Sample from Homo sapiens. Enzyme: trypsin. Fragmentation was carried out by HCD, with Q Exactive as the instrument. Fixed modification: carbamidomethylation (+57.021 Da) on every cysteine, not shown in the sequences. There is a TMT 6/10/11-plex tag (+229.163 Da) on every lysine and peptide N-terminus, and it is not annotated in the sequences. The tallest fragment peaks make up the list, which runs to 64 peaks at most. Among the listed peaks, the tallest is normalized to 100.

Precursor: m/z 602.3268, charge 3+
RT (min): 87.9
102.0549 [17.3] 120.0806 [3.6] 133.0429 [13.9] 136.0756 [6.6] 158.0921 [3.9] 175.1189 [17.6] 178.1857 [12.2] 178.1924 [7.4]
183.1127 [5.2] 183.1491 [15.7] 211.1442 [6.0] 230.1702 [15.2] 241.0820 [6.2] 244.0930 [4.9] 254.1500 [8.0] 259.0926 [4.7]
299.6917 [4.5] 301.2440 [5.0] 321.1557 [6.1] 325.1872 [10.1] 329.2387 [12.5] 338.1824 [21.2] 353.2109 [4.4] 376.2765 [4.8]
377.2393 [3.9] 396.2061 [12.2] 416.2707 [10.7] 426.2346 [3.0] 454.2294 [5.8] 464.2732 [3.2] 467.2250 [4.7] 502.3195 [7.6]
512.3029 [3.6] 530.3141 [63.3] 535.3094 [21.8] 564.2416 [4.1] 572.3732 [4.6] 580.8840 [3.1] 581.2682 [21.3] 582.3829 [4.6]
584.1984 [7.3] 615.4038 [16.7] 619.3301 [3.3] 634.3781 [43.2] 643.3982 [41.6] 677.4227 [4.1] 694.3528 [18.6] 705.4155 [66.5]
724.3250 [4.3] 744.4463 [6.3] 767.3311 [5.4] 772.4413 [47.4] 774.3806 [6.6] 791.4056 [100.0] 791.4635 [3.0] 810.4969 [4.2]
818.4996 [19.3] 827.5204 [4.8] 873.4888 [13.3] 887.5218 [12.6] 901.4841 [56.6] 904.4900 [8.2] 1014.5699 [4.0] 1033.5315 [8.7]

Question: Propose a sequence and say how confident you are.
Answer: VSNLEELPLNEYR
Est. probability: 99%

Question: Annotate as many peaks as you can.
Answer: 791.4056 (y6); 530.3141 (b3); 901.4841 (b6); 772.4413 (b5); 643.3982 (b4); 581.2682 (y4); 338.1824 (y2); 694.3528 (y5); 175.1189 (y1); 102.0549 (imm E); 615.4038 (a4); 183.1491 (int LP-CO); 230.1702 (cleaved tag); 873.4888 (a6); 329.2387 (b1); 396.2061 (y6++); 416.2707 (b2); 325.1872 (int PLN); 1033.5315 (y8); 904.4900 (y7); 502.3195 (a3); 136.0756 (imm Y); 774.3806 (y6-NH3); 744.4463 (a5); 241.0820 (int EE-H2O); 321.1557 (y2-NH3); 211.1442 (int LP); 454.2294 (int PLNE); 301.2440 (a1); 244.0930 (int NE); 467.2250 (y3); 259.0926 (int EE); 564.2416 (y4-NH3); 1014.5699 (b7); 158.0921 (y1-NH3); 512.3029 (b3-H2O)

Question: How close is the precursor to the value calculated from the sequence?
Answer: +0.9 ppm, based on a calculated m/z of 602.3263.